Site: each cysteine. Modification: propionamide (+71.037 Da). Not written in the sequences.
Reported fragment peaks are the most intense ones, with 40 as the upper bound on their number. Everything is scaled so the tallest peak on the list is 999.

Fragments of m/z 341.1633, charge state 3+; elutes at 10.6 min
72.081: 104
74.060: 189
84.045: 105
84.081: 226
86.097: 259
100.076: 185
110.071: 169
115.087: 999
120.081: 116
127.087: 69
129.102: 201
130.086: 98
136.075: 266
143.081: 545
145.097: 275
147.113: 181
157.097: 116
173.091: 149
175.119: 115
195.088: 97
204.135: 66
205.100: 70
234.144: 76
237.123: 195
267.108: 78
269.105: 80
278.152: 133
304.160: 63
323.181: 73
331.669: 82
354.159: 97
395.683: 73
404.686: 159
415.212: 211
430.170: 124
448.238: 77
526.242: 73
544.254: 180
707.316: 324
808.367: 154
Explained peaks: 115.087 = a_2, 143.081 = b_2, 707.316 = y_5, 145.097 = AT-CO internal, 136.075 = immonium Y, 84.081 = immonium K-NH3, 415.212 = y_3, 129.102 = y_1-H2O, 74.060 = y_1++, 147.113 = y_1, 544.254 = y_4, 110.071 = immonium H, 404.686 = y_6++, 808.367 = y_6, 173.091 = AT internal, 278.152 = y_2, 430.170 = YEH internal, 84.045 = immonium E-H2O, 130.086 = y_1-NH3, 354.159 = y_5++, 269.105 = HM internal, 267.108 = EH internal, 395.683 = y_6-H2O++, 526.242 = y_4-H2O
Interpretation: AAATYEHMK
Match probability: 0.99
Precursor mass error: -1.8 ppm | Explained intensity: 74% | Bonds covered: 7 of 8 | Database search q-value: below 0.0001 | Protein match: Dehydrogenase/reductase SDR family member 11 (DHRS11, Q3ZBV9) | Precursor neutral mass: 1020.468 Da | Order not shown by the fragments: none

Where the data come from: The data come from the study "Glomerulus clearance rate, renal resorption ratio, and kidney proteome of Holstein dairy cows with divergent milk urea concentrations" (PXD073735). Biological source: Bos taurus. Protease for the digest: trypsin. Spectra were acquired on Q Exactive HF.